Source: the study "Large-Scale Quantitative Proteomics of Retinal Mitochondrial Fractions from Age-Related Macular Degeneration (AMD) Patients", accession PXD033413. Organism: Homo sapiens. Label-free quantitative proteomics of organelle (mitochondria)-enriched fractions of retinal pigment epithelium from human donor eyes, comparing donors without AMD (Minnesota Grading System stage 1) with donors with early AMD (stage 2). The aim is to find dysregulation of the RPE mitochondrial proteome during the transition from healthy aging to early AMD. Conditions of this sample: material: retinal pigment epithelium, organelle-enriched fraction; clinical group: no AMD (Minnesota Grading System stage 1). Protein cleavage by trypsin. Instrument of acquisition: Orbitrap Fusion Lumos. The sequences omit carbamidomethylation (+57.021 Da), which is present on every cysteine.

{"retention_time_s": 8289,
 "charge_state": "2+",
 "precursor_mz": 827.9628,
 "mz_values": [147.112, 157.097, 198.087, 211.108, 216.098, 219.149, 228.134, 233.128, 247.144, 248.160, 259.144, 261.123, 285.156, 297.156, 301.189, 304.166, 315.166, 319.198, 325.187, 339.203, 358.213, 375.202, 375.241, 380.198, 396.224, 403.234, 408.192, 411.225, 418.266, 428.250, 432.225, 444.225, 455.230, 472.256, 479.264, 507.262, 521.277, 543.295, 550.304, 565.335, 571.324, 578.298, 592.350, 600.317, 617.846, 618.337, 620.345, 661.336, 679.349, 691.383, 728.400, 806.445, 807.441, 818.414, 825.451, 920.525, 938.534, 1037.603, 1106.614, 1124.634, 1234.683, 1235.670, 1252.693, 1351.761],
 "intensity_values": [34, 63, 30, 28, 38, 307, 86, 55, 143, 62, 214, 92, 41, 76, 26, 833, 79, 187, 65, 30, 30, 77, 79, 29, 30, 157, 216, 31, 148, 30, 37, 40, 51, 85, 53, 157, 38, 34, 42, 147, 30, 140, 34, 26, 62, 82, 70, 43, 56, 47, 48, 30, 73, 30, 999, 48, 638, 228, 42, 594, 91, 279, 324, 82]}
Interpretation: GVFVQSVLPYFVATK, 99%
Calculated monoisotopic mass: 1653.9130 Da
Matched intensity: 86%
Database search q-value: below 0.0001
Identified fragments: 147.112 is y1, 157.097 is b2, 198.087 is int(QS-H2O), 216.098 is int(QS), 219.149 is int(VF-CO), 228.134 is int(VQ), 233.128 is int(PY-CO), 247.144 is int(VF), 248.160 is y2, 261.123 is int(PY), 297.156 is int(VQS-H2O), 301.189 is y3-H2O, 304.166 is b3, 315.166 is int(VQS), 319.198 is y3, 375.202 is int(FVQ), 375.241 is a4, 403.234 is b4, 408.192 is int(PYF), 418.266 is y4, 428.250 is int(QSVL), 507.262 is int(PYFV), 521.277 is int(LPYF), 565.335 is y5, 578.298 is int(PYFVA), 600.317 is b6-H2O, 617.846 is y11-H2O^2, 618.337 is y11-NH3^2, 679.349 is int(PYFVAT), 728.400 is y6, 807.441 is y7-H2O, 825.451 is y7, 920.525 is y8-H2O, 938.534 is y8, 1037.603 is y9, 1124.634 is y10, 1234.683 is y11-H2O, 1235.670 is y11-NH3, 1252.693 is y11, 1351.761 is y12